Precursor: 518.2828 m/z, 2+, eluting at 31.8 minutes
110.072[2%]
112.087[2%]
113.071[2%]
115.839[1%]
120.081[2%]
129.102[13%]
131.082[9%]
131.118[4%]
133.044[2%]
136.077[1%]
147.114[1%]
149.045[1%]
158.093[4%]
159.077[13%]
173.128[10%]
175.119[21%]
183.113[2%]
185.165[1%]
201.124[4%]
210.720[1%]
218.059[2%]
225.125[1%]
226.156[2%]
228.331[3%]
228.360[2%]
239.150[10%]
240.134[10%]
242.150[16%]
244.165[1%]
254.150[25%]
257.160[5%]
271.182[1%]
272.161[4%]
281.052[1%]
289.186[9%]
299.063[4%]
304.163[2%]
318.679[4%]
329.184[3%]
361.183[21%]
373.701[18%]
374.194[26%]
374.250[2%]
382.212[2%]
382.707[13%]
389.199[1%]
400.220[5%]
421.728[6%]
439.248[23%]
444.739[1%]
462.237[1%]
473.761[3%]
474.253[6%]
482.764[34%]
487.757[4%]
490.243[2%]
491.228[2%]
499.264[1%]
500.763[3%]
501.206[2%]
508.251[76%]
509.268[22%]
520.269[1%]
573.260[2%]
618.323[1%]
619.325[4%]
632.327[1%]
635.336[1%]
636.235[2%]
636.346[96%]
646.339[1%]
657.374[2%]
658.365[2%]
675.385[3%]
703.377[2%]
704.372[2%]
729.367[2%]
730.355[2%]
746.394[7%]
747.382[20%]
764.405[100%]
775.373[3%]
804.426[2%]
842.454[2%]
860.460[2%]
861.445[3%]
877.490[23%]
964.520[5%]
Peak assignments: y1 (175.119), y2 (304.163), y3 (361.183), y4 (508.251), y5 (636.346), y5++ (318.679), y6 (764.405), y6++ (382.707), y7 (877.490), y7++ (439.248), y8 (964.520), y8++ (482.764), b2 (159.077), b3 (272.161), b4 (400.220), b6 (675.385), b8 (861.445), y1-NH3 (158.093), y4-H2O (490.243), y4-NH3 (491.228), y5-NH3 (619.325), y6-H2O (746.394), y6-NH3 (747.382), y6-H2O++ (373.701), y6-NH3++ (374.194), y7-NH3 (860.460), y8-H2O++ (473.761), y8-NH3++ (474.253), b3-H2O (254.150), b4-H2O (382.212), b6-H2O (657.374), a2 (131.082), a3 (244.165), int SI-CO (173.128), int SI-H2O (183.113), int SI (201.124), int IQ (242.150), int QK (257.160), int SIQ (329.184), int KFGE (462.237), immonium R-NH3 (112.087), immonium F (120.081)
Top candidate: ASIQKFGER
Assignment confidence: fair
Competing matches: ASLQKFGER [speculative]
These differ only by I and L, which have the same mass.
Precursor neutral mass: 1034.551 Da

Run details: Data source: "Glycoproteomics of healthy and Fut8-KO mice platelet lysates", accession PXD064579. The sample is from Mus musculus. The study checks by N-glycoproteomics whether knocking out Fut8, the enzyme that adds core fucose, removes core fucosylation from mouse platelet proteins. Platelet lysates from healthy wild-type mice (n = 3) and Fut8 knockout mice (n = 3) were compared. The sample: material: platelet lysate; extract: HILIC glycopeptide enrichment of tryptic peptides. Proteolysis: trypsin. Recorded with HCD fragmentation (instrument: Orbitrap Exploris 480).